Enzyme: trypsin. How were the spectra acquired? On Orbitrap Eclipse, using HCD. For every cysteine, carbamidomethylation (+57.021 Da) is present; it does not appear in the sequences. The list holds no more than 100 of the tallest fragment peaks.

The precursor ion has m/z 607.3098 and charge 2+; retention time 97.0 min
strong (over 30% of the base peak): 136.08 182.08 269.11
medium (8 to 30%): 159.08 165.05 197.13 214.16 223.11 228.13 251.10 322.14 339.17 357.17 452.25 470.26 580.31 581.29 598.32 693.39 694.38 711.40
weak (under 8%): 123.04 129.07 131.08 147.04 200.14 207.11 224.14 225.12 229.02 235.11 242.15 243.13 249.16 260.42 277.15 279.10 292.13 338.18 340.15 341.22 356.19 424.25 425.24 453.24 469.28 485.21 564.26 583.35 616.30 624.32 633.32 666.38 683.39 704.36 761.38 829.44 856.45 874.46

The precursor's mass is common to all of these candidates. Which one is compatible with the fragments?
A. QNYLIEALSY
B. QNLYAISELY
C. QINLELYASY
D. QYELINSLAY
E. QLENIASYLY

Candidate C. Match counts for b and y ions: 4 for A, 3 for B, 10 for C, 4 for D and 4 for E.

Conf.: 0.99
Assignments: 136.08 = imm Y, 182.08 = y1, 269.11 = y2, 711.40 = b6, 598.32 = b5, 339.17 = b3-NH3, 580.31 = b5-H2O, 581.29 = b5-NH3, 693.39 = b6-H2O, 694.38 = b6-NH3, 357.17 = internal-NLE, 470.26 = internal-INLE, 228.13 = internal-IN, 214.16 = a2, 322.14 = y3-H2O, 159.08 = internal-AS, 251.10 = y2-H2O, 452.25 = b4-NH3, 356.19 = b3, 874.46 = b7, 469.28 = b4, 243.13 = internal-LE, 340.15 = y3, 242.15 = b2, 856.45 = b7-H2O, 131.08 = internal-AS-CO, 225.12 = b2-NH3, 235.11 = internal-YA, 338.18 = b3-H2O, 200.14 = internal-IN-CO, 485.21 = y4-H2O, 224.14 = b2-H2O, 207.11 = internal-YA-CO, 341.22 = internal-INL, 249.16 = internal-LY-CO, 277.15 = internal-LY, 616.30 = y5